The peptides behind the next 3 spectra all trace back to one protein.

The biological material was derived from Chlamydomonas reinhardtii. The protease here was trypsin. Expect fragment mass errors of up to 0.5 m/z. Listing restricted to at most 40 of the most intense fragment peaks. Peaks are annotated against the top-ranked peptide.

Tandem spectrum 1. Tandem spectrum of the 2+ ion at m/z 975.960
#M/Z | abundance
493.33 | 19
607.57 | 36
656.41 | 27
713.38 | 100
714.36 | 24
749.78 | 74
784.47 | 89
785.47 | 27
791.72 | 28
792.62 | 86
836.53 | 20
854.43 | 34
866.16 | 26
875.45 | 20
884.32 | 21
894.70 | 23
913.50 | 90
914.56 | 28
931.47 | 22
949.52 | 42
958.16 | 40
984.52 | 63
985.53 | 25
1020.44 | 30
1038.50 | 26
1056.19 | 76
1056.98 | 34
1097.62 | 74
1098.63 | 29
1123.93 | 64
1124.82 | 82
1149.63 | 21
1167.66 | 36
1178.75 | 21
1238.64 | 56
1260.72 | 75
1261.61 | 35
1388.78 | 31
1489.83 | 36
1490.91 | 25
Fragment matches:
y5	493.33
y6	656.41
y7	713.38
y8	784.47
y9	913.50
y10	984.52
y11	1097.62
y12	1260.72
y13	1388.78
y14	1489.83
b7	854.43
b9	1038.50
b10	1167.66
b11	1238.64
y16-H2O++	866.16
b7-H2O	836.53
b8-H2O	949.52
b10-H2O	1149.63
y7 13C	714.36
y8 13C	785.47
y9 13C	914.56
y10 13C	985.53
y11 13C	1098.63
y12 13C	1261.61
y14 13C	1490.91
Match: TTQMTQYLAEAGYTSTGK (prob. 0.99)

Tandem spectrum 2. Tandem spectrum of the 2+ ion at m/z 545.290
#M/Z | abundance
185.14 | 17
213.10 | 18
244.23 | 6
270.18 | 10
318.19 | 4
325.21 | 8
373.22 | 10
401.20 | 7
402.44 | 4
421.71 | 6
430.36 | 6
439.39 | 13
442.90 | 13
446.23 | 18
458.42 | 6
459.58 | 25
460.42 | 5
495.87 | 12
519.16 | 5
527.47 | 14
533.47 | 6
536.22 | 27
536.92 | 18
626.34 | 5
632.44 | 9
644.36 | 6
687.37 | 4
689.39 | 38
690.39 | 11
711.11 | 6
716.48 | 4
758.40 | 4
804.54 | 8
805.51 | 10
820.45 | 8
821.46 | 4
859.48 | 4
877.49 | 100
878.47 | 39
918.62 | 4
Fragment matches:
y3	318.19
y5	446.23
y7	632.44
y8	689.39
y9	820.45
y10	877.49
y10++	439.39
y11++	495.87
b2	213.10
b3	270.18
b4	401.20
b7	644.36
y10-H2O	859.48
b7-H2O	626.34
a2	185.14
a4	373.22
p-H2O++	536.22
y8 13C	690.39
y9 13C	821.46
y10 13C	878.47
Match: VIGMGSVGANGK (prob. 0.99)

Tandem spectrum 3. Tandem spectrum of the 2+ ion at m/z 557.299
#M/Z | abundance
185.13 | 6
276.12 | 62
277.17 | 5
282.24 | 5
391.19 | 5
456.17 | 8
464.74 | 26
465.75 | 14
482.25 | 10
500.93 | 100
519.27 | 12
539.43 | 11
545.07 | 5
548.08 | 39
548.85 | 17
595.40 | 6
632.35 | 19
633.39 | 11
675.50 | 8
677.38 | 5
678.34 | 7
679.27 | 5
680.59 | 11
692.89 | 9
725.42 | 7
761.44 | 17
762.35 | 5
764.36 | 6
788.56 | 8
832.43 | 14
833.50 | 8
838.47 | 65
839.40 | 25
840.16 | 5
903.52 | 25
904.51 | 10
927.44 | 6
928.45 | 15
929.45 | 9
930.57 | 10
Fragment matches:
y2	276.12
y3	391.19
y4	519.27
y5	632.35
y6	761.44
y7	832.43
y8	903.52
y9++	500.93
b3	282.24
b5	482.25
b6	595.40
b8	838.47
p-H2O++	548.08
y6 13C	762.35
y7 13C	833.50
b8 13C	839.40
y8 13C	904.51
Match: LPAAELQDTR (prob. 0.99)

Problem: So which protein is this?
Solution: DEAH-box nuclear pre-mRNA splicing factor (CHLRE_08g358563v5, A0A2K3DG81).

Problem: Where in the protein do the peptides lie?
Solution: LPAAELQDTR (101-110), VIGMGSVGANGK (289-300), TTQMTQYLAEAGYTSTGK (565-582).

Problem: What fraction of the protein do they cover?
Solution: 40 out of 870 residues (5%).